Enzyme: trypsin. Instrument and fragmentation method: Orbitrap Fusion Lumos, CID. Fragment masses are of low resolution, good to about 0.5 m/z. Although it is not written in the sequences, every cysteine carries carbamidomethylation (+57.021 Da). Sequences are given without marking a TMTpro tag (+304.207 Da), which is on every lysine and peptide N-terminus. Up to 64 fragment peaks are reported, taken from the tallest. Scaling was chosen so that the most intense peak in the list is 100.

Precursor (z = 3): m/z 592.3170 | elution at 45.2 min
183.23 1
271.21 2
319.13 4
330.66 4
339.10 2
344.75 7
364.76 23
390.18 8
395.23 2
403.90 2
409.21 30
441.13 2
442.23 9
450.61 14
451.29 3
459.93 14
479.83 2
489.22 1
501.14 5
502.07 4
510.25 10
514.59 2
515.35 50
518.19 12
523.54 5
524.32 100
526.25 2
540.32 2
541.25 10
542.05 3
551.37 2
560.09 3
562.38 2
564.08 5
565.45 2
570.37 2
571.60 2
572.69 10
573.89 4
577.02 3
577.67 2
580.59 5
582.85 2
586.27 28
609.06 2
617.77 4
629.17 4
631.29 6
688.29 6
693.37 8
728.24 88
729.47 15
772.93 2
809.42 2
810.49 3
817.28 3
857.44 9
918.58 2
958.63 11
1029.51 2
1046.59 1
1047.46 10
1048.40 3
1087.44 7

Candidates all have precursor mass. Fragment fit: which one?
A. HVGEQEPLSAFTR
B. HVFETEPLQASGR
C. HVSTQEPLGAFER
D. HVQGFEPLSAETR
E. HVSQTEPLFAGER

Answer: B, HVFETEPLQASGR. Totals of matched b and y ions: 6 for A, 25 for B, 15 for C, 8 for D and 11 for E.

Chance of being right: 99%
Peak labels:
319.13  y3
344.75  b3^2
364.76  y7^2
390.18  y4
409.21  b4^2
442.23  b1
459.93  b5^2
501.14  y5-NH3
515.35  b6-H2O^2
518.19  y5
524.32  b6^2
541.25  b2
542.05  b2+i
572.69  b7^2
586.27  prec-H2O^3
617.77  y11^2
631.29  y6
688.29  b3
693.37  b9^2
728.24  y7
817.28  b4
857.44  y8
1047.46  b6
1048.40  b6+i
1087.44  y10